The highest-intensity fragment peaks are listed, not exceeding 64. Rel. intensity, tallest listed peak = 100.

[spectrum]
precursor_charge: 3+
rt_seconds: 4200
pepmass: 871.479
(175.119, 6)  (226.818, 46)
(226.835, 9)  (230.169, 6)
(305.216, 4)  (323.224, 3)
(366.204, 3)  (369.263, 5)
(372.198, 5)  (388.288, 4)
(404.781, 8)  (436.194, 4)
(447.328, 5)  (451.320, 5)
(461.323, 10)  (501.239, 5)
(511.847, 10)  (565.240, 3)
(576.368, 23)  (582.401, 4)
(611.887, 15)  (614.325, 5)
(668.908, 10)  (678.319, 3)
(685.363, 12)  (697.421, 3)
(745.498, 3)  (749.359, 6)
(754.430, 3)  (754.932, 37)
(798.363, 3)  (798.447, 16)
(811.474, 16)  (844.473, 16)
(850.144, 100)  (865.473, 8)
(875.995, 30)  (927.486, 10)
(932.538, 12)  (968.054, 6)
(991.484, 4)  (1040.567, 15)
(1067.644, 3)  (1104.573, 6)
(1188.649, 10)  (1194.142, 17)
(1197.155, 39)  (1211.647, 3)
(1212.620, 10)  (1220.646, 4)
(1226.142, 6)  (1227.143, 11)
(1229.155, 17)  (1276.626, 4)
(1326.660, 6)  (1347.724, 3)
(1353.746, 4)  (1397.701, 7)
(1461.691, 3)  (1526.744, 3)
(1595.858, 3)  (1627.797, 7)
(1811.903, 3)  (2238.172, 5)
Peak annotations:
y1: 175.119
tag ion: 305.216
b1++: 369.263
y3-CH4SO: 372.198
b2++: 404.781
y3: 436.194
b3++: 461.323
y4-CH4SO: 501.239
b4++: 511.847
y4: 565.240
b5++: 576.368
b6++: 611.887
y5-CH4SO: 614.325
b7++: 668.908
y5: 678.319
y6-CH4SO: 685.363
b8++: 697.421
y6: 749.359
b9++: 754.932
y7-CH4SO: 798.447
b10++: 811.474
p-CH4SO+++: 850.144
p-H2O+++: 865.473
b11++: 875.995
y8-CH4SO: 927.486
b12++: 932.538
b13++: 968.054
y8: 991.484
y9: 1104.573
y11-CH4SO: 1212.620
y11: 1276.626
y12-CH4SO: 1326.660
y13-CH4SO: 1397.701
y13: 1461.691
y14-CH4SO: 1526.744
y15-CH4SO: 1627.797
y17-CH4SO: 1811.903
First choice: [TMTpro]-K[TMTpro]ALTEANGDIELAIENM[Oxidation]R
Estimated confidence: 99%
Runners-up: none in contention
PTMs: a TMTpro tag on the N-terminus, a TMTpro tag on K1 and oxidation on M17
Formula: C99[13C]14H192N26[15N]4O37S
Calculated mass: 2611.4136 Da
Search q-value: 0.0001
Observed mass: 2611.415 Da
Residues the ladder does not order: N16-M17

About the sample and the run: Cleaved with trypsin. The instrument in this experiment was Orbitrap Fusion Lumos.